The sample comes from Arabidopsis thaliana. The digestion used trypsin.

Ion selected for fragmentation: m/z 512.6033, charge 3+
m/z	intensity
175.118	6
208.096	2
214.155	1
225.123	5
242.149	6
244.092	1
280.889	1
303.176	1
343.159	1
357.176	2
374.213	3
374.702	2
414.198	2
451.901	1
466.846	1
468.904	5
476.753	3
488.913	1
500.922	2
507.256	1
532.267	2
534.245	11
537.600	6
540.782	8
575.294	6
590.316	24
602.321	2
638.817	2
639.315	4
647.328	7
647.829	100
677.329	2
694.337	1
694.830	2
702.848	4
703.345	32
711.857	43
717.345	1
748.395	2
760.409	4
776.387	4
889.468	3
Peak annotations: -
Sequence: no reliable match
Precursor neutral mass: 1534.788 Da